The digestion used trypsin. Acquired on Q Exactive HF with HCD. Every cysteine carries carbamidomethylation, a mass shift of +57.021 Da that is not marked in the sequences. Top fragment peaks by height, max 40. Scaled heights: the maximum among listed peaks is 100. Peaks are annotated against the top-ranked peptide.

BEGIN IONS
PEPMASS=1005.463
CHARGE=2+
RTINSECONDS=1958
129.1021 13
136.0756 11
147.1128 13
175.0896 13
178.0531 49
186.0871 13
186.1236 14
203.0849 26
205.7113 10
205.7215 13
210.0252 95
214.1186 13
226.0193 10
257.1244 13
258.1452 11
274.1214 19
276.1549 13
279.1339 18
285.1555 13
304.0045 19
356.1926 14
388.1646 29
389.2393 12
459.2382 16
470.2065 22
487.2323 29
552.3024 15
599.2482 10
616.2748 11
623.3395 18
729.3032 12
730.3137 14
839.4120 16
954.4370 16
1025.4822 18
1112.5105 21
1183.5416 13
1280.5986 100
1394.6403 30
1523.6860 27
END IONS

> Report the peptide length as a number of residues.
19 residues in total.

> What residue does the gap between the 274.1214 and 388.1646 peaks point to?
The interval measures 114.0432 and matches asparagine (N), residue mass 114.0429.

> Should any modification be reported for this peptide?
Modifications to report: none.

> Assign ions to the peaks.
y1 147.1128
y2 276.1549
y3 389.2393
y4 552.3024
y5 623.3395
y7 839.4120
y8 954.4370
y9 1025.4822
y10 1112.5105
y11 1183.5416
y12 1280.5986
y13 1394.6403
y14 1523.6860
b2 203.0849
b3 274.1214
b4 388.1646
b5 487.2323
b6 616.2748
b7 730.3137
y1-H2O 129.1021
y2-H2O 258.1452
b5-NH3 470.2065
b6-NH3 599.2482
a2 175.0896
a5 459.2382
int AN 186.0871
int NV-CO 186.1236
int NV 214.1186
int AAN 257.1244
int ANV 285.1555
int AANV 356.1926
imm. Y 136.0756

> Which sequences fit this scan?
- MAANVENPASADSEAYIEK, 0.99

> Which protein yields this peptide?
Kinesin-like protein KIF13B (KIF13B, Q9NQT8), residues 1324 to 1342.

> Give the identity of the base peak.
Assignment for m/z 1280.5986: y12, i.e. the last 12 residues (PASADSEAYIEK), charge 1+.